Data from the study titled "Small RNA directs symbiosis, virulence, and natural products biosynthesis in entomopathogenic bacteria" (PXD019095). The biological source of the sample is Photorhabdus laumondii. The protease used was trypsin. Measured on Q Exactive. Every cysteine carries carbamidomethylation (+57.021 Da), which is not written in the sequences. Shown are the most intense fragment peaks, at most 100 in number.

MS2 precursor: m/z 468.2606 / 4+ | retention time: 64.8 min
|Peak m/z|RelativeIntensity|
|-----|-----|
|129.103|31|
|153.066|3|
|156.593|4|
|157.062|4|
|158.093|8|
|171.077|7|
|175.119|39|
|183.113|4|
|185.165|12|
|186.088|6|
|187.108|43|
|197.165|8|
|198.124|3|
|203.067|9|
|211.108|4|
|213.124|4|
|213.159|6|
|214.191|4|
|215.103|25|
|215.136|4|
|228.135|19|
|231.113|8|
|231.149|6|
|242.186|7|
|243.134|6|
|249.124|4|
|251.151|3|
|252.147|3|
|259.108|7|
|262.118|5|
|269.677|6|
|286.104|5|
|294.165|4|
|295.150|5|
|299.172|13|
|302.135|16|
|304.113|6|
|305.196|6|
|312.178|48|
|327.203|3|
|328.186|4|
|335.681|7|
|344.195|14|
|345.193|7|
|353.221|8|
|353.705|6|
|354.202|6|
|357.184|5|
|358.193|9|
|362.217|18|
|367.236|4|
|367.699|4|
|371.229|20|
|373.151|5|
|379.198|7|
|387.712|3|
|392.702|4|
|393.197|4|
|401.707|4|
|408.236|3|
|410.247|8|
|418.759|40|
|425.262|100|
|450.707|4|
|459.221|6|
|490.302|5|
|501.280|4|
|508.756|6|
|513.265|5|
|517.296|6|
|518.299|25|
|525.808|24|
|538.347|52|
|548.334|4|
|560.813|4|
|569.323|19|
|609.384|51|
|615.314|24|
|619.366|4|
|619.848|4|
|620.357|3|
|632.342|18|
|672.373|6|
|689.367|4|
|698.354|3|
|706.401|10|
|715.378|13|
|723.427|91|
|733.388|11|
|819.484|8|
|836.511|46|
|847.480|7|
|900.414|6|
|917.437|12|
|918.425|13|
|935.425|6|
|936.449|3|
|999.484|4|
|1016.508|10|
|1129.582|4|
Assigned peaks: 175.119 y(1) +R, 312.178 y(2) +H, 156.593 y(2) 2+, 425.262 y(3) +L, 538.347 y(4) +L, 269.677 y(4) 2+, 609.384 y(5) +A, 305.196 y(5) 2+, 723.427 y(6) +N, 362.217 y(6) 2+, 836.511 y(7) +L, 418.759 y(7) 2+, 525.808 y(9) 2+ +DV, 569.323 y(10) 2+ +S, 619.848 y(11) 2+ +T, 242.186 b(2) +KI, 371.229 b(3) +E, 518.299 b(4) +F, 632.342 b(5) +N, 733.388 b(6) +T, 158.093 y(1)-NH3, 294.165 y(2)-H2O, 295.150 y(2)-NH3, 408.236 y(3)-NH3, 706.401 y(6)-NH3, 353.705 y(6)-NH3 2+, 819.484 y(7)-NH3, 410.247 y(7)-NH3 2+, 517.296 y(9)-NH3 2+, 560.813 y(10)-NH3 2+, 353.221 b(3)-H2O, 354.202 b(3)-NH3, 615.314 b(5)-NH3, 715.378 b(6)-H2O, 358.193 b(6)-H2O 2+, 401.707 b(7)-H2O 2+, 917.437 b(8)-H2O, 918.425 b(8)-NH3, 459.221 b(8)-H2O 2+, 1016.508 b(9)-H2O, 508.756 b(9)-H2O 2+, 1129.582 b(10)-H2O, 214.191 a(2), 490.302 a(4), 185.165 int(VL-CO), 186.088 int(NA), 187.108 int(DV-CO), 203.067 int(SD), 213.159 int(VL), 215.103 int(DV), 215.136 int(IE-CO), 228.135 int(LN), 243.134 int(IE), 251.151 int(LH), 262.118 int(FN), 286.104 int(TSD-H2O), 299.172 int(LNA), 302.135 int(SDV), 304.113 int(TSD), 327.203 int(VLN), 328.186 int(DVL), 620.357 y(11) 2+ iso1
First choice: KIEFNTSDVLNALLHR
ID confidence: 99%
Formula: C83H136N24O25; Error: +1.3 ppm; Explained intensity: 82%; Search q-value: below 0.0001; Taxon: Photorhabdus laumondii; Order not fixed by the main ion series: K1-I2, D8-V9